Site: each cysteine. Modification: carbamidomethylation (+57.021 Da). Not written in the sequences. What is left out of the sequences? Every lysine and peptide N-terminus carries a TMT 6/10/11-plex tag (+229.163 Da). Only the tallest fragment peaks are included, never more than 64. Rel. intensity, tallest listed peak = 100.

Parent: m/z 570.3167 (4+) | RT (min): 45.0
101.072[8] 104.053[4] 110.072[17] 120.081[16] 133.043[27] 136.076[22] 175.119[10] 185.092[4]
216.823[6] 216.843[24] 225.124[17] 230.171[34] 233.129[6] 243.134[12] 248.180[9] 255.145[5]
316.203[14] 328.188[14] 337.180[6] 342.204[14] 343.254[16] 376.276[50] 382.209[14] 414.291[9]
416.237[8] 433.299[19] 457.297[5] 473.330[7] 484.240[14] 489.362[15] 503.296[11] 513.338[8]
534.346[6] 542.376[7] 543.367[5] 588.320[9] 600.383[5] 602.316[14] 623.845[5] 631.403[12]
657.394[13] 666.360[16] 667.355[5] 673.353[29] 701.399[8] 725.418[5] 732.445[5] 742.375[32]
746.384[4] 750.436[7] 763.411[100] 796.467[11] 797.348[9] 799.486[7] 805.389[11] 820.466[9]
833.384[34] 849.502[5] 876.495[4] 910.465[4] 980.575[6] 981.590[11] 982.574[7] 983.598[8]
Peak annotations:
ion	m/z
y1	376.276
y2	489.362
y4	750.436
y5	849.502
y8^2+	623.845
y8^3+	416.237
b3	588.320
b4	701.399
b5-H2O	796.467
imm(Q)	101.072
imm(M)	104.053
imm(H)	110.072
imm(C(cam))	133.043
imm(Y)	136.076
cleaved tag	230.171
Candidate: EQTLISMPYHVCTLK [99%]
Molecular formula: C96[13C]8H170N22[15N]2O28S2; Error: +4.8 ppm; Share of listed intensity explained: 27%; Bond coverage: 7 of 14; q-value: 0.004; Taxon: Rattus norvegicus; Observed mass: 2277.238 Da; Residues the ladder does not order: E1-T3, I5-M7, P8-H10, C12-T13

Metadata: Derived from Rattus norvegicus. Conditions of this sample: material: adenohypophysis; multiplexed conditions: negative control and GnRH (gonadorelin) treated. Digest: trypsin. The peptide ions were fragmented by HCD; the mass spectrometer was Q Exactive HF.